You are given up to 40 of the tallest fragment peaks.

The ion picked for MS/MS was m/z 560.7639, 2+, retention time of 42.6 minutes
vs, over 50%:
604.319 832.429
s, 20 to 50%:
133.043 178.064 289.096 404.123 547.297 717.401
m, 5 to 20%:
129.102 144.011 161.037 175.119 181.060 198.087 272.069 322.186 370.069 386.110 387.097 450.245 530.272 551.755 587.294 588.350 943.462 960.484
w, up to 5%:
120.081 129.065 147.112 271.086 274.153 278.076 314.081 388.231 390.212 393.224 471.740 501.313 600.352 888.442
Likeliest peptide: C[Carbamidomethyl]QDLGPGAFR [high, 99%]
Modifications: carbamidomethylation on C1
Molecular formula: C47H73N15O15S
Matched intensity: 80%
Bond coverage: 9 of 9
Taxon: Homo sapiens
Cleavage: one end was not made by the enzyme
Order taken from the database: none
Assignments:
604.319,y6
832.429,y8
717.401,y7
547.297,y5
404.123,b3
133.043,a1
289.096,b2
387.097,b3-NH3
943.462,y9-NH3
175.119,y1
272.069,b2-NH3
587.294,y6-NH3
386.110,b3-H2O
322.186,y2
551.755,parent-H2O++
960.484,y9
450.245,y4
530.272,y5-NH3
274.153,y5++
120.081,imm(F)
471.740,y9-H2O++
393.224,y3
271.086,b2-H2O
129.065,GA internal

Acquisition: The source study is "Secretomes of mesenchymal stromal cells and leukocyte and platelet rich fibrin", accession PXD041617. Taxon: Homo sapiens. Sample details: material: L-PRF conditioned medium; extract: conditioned medium, 3 kDa ultrafiltration. Proteolysis was carried out with trypsin. Fragmentation by HCD; spectra measured on LTQ Orbitrap Elite.